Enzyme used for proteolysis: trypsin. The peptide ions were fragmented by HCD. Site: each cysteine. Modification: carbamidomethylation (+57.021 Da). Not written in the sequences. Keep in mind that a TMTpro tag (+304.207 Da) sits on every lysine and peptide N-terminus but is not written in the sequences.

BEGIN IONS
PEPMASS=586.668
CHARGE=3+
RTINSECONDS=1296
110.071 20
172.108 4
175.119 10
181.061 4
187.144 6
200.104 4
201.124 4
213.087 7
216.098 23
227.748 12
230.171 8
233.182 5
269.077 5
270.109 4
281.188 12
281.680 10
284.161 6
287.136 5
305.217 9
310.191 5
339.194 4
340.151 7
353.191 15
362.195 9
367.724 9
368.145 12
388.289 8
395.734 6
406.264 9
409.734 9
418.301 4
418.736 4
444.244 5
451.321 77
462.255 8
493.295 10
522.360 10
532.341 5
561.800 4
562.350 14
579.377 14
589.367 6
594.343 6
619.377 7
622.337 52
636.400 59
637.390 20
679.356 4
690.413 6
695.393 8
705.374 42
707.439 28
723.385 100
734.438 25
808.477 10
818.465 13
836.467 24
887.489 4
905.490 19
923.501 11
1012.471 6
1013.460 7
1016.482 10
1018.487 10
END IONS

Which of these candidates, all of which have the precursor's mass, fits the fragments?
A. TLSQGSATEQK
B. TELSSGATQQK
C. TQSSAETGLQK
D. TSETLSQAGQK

Chosen: D (TSETLSQAGQK). Matched b and y ions stand at 4 for A, 5 for B, 3 for C and 10 for D.

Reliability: firm, 99%
Matched peaks: 172.108 (internal QA-CO), 200.104 (internal QA), 201.124 (internal LS), 216.098 (internal SQ), 281.680 (y(2)-NH3++), 287.136 (internal SQA), 305.217 (tag ion), 310.191 (y(3)-NH3++), 406.264 (b(1)), 451.321 (y(1)), 493.295 (b(2)), 562.350 (y(2)-NH3), 579.377 (y(2)), 594.343 (a(3)), 619.377 (y(3)-NH3), 622.337 (b(3)), 636.400 (y(3)), 690.413 (y(4)-NH3), 695.393 (a(4)), 705.374 (b(4)-H2O), 707.439 (y(4)), 723.385 (b(4)), 808.477 (a(5)), 818.465 (b(5)-H2O), 836.467 (b(5)), 905.490 (b(6)-H2O), 923.501 (b(6))